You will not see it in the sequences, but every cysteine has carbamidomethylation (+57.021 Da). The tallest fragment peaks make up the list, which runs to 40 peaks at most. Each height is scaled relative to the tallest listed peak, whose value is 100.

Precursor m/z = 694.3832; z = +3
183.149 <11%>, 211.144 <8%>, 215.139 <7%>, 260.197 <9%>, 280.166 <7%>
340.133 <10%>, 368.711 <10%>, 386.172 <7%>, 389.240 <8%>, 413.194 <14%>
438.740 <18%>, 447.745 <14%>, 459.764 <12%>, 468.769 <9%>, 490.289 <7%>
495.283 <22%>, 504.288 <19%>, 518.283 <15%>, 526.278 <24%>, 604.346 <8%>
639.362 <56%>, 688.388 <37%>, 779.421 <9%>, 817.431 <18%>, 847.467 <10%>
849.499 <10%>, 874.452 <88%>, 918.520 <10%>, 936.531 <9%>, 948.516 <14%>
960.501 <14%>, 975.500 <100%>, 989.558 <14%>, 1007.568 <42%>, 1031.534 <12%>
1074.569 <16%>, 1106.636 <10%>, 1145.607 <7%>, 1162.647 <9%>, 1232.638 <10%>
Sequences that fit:
#1 FQHIIPISAVTGEGIEELK [0.99]
Precursor mass error: +3.5 ppm; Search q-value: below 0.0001; Residues the ladder does not order: F1-H3, G14-I15, L18-K19
Fragment ions: IP-CO internal (183.149), IP internal (211.144), y2 (260.197), b6 2+ (368.711), y3 (389.240), b3 (413.194), b8-H2O 2+ (459.764), b8 2+ (468.769), b9-H2O 2+ (495.283), b9 2+ (504.288), y4 (518.283), b4 (526.278), b11 2+ (604.346), b5 (639.362), y6 (688.388), y7 (817.431), b7 (849.499), y8 (874.452), b8-H2O (918.520), b8 (936.531), y9 (975.500), b9-H2O (989.558), b9 (1007.568), y10 (1074.569), b10 (1106.636), y11 (1145.607), y12 (1232.638)

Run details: Organism: Cricetulus griseus. The sample: strain: CHO-K1GS (non-antibody producing); material: cell pellet; medium: CD FortiCHO with 4 mM L-glutamine; treatment: cycloheximide before harvest; dose: 100 µg/ml for 5 min; time: 96 h (exponential phase). Enzymatic digestion was performed using trypsin. Note that the data were acquired on Orbitrap Eclipse with HCD fragmentation.